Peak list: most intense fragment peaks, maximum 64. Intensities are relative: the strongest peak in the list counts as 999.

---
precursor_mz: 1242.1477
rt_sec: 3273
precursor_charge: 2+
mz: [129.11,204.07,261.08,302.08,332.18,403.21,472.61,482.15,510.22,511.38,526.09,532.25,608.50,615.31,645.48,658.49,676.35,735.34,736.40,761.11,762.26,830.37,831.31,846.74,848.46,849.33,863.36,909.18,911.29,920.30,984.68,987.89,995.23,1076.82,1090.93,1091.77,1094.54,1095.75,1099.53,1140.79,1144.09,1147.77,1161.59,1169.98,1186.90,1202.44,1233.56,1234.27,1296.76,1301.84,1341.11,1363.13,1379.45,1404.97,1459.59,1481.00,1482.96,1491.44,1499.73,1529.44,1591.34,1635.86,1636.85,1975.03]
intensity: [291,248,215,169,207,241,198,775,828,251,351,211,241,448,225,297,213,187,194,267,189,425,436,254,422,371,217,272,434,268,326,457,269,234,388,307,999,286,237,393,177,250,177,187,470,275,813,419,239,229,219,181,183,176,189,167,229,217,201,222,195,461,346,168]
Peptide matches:
1. TAEAHPKLPGTIYTAASEIEAAGGK, probability 0.99
Chemical formula: C109H175N29O37 | Intensity explained: 45% | Bonds covered: 11 of 24 | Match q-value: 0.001 | Source protein: Hydroxysteroid dehydrogenase-like protein 2 (hsdl2, Q6PAY8) | Protein positions: 43-67 | Residues whose order the peaks leave open: T1-E3, A4-H5, P6-K7, P9-T14, A15-E18, G24-K25
Peak labels: 204.07 (y2), 261.08 (y3), 332.18 (y4), 403.21 (y5), 532.25 (y6), 645.48 (y7), 1635.86 (y17), 987.89 (y20^2), 302.08 (b3), 510.22 (b5), 735.34 (b7), 848.46 (b8), 1481.00 (b14), 920.30 (b18^2), 1076.82 (b21^2), 1140.79 (b23^2), 129.11 (y1-H2O), 761.11 (y16-H2O^2), 830.37 (b8-H2O), 831.31 (b8-NH3), 984.68 (b10-H2O), 482.15 (a5), 1233.56 (precursor-H2O^2), 511.38 (b5+i), 1636.85 (y17+i)

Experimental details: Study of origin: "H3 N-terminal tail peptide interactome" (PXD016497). The biological material was derived from Xenopus laevis. Sample conditions: material: egg extract; extract: biotinylated H3.3 N-terminal tail peptide pull-down, streptavidin beads. For digestion, trypsin was used. The instrument was Orbitrap Fusion, and the fragmentation method was HCD. Fragment tolerance: 0.5 m/z.